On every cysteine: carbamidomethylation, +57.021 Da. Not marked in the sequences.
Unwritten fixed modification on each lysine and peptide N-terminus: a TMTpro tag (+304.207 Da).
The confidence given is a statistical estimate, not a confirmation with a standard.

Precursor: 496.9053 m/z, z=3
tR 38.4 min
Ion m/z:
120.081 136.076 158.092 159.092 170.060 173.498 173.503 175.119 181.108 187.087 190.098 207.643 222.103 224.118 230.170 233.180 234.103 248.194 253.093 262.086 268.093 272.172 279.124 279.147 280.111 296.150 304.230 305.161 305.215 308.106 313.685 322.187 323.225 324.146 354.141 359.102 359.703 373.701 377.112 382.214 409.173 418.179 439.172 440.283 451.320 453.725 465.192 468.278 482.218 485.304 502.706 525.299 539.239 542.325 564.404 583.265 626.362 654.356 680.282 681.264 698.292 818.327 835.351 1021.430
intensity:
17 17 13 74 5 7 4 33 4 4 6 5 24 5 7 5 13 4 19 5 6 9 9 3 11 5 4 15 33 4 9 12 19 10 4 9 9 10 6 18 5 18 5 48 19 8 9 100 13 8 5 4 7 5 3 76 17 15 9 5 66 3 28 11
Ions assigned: y(1) at 175.119 | y(2) at 322.187 | y(3) at 482.218 | y(4) at 583.265 | y(5) at 698.292 | y(6) at 835.351 | y(6)++ at 418.179 | y(6)+++ at 279.124 | y(7) at 1021.430 | b(1) at 468.278 | b(2) at 654.356 | b(4)++ at 453.725 | y(1)-NH3 at 158.092 | y(2)-NH3 at 305.161 | y(3)-NH3 at 465.192 | y(5)-H2O at 680.282 | y(5)-NH3 at 681.264 | y(6)-NH3 at 818.327 | y(6)-H2O++ at 409.173 | y(7)-NH3++ at 502.706 | a(1) at 440.283 | a(2) at 626.362 | internal-HD at 253.093 | internal-TC at 262.086 | internal-CF-CO at 280.111 | internal-WH-CO at 296.150 | internal-CF at 308.106 | internal-WH at 324.146 | internal-HDT at 354.141 | internal-DTC-H2O at 359.102 | internal-DTC at 377.112 | internal-WHD at 439.172 | F immonium at 120.081 | Y immonium at 136.076 | W immonium at 159.092 | cleaved tag at 305.215
Best match: YWHDTCFR (0.99)
Intensity explained: 77%
Cleavages seen: 7 of 7
Organism: Rattus norvegicus
Neutral mass: 1487.694 Da
Order not shown by the fragments: none

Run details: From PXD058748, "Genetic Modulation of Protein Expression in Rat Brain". The sample is from Rattus norvegicus. Digestion enzyme: trypsin. Acquired on Orbitrap Fusion with HCD.